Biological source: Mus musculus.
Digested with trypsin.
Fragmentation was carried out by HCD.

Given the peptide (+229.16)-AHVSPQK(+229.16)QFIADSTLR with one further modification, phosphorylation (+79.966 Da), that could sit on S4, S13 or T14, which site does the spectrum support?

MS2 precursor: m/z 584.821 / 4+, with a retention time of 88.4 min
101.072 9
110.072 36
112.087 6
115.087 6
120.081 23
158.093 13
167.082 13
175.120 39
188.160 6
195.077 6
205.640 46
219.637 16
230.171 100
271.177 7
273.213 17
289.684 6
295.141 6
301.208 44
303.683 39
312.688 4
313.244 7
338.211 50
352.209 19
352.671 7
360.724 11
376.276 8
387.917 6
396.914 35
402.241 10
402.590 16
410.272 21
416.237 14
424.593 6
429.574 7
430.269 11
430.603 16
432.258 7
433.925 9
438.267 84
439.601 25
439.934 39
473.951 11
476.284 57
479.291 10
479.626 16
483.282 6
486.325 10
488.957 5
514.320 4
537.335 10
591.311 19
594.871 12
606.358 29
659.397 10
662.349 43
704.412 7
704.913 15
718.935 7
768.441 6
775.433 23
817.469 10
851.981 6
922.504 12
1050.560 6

A modification at S4 accounts for y4 at 476.284, y6 at 662.349 and y7 at 775.433, whereas one at S13 does not. The fragment evidence, y4 at 476.284, y6 at 662.349 and y7 at 775.433, agrees with S4 but not with T14. Site: S4. Peptide: (+229.16)-AHVS(+79.97)PQK(+229.16)QFIADSTLR.

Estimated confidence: firm
Ions assigned:
175.12: y1
476.28: y4
591.31: y5
662.35: y6
775.43: y7
922.50: y8
1050.56: y9
704.41: y10(2+)
768.44: y11(2+)
301.21: b1
438.27: b2
219.64: b2(2+)
537.34: b3
352.67: b4(2+)
429.57: b7(3+)
158.09: y1-17
271.18: y2-17
606.36: b4-98
303.68: b4-98(2+)
352.21: b5-98(2+)
416.24: b6-98(2+)
594.87: b7-98(2+)
273.21: a1
410.27: a2
486.33: internal QK(+229.16)
101.07: imm. Q
110.07: imm. H
112.09: imm. R-17
120.08: imm. F
230.17: tag ion